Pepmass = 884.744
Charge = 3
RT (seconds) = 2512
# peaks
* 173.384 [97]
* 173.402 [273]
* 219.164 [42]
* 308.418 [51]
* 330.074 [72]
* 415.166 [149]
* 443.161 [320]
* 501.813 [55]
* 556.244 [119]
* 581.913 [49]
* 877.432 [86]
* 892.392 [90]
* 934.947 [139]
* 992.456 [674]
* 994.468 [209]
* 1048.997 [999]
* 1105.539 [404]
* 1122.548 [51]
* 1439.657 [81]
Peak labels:
- 330.074: b3
- 415.166: a4
- 443.161: b4
- 556.244: b5
- 877.432: y15²⁺
- 934.947: y16²⁺
- 992.456: y17²⁺
- 994.468: y8
- 1048.997: y18²⁺
- 1105.539: y19²⁺
- 1122.548: y9
Possible sequences:
#1 C[Pyro-carbamidomethyl]DALLLDDNSISETKPYMEIGER	about even

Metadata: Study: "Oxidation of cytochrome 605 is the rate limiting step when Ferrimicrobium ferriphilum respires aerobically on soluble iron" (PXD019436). Sampled organism(s): Ferrimicrobium acidiphilum DSM 19497. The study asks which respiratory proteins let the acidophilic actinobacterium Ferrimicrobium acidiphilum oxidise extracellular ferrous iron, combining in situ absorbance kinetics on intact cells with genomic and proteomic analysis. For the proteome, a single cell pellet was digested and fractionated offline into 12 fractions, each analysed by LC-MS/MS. Sample details: run type: fraction series; strain: DSM 19497; material: cells; fraction: basic reverse phase fraction 08. Enzyme: trypsin. Fragmentation: HCD; instrument: Orbitrap Fusion.